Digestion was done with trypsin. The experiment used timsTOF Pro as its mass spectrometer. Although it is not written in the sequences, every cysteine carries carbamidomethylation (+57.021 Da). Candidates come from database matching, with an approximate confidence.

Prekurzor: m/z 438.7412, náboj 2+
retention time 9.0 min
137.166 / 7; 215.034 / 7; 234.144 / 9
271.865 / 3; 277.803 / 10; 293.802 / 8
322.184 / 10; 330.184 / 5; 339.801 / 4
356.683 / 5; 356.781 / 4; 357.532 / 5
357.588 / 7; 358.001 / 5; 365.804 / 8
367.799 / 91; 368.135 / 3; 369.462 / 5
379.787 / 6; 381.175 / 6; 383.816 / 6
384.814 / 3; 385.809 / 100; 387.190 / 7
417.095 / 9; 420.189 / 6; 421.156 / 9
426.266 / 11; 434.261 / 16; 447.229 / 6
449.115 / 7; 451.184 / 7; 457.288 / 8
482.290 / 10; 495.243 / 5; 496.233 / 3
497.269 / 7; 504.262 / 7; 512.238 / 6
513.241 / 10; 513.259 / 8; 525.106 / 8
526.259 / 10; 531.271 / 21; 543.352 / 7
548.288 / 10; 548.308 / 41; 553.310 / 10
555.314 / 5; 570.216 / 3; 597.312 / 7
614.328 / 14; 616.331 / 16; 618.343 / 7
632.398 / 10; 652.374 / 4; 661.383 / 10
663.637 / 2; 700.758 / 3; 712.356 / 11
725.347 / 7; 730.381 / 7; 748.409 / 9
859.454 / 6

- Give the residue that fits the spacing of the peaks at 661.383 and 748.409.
  The spacing comes out at 87.026. That corresponds to serine (S), residue mass 87.032.

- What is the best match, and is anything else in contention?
  QSLNSLSK
Chance of being right: 99%

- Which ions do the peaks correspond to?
  y2 at 234.144; y4 at 434.261; b5-H2O at 512.238; y5-NH3 at 531.271; y5 at 548.308; y6 at 661.383; b7-H2O at 712.356; b7 at 730.381; y7 at 748.409

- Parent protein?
  Glutathione S-transferase LANCL1 (LANCL1, F1MVX2), residues 94 to 101.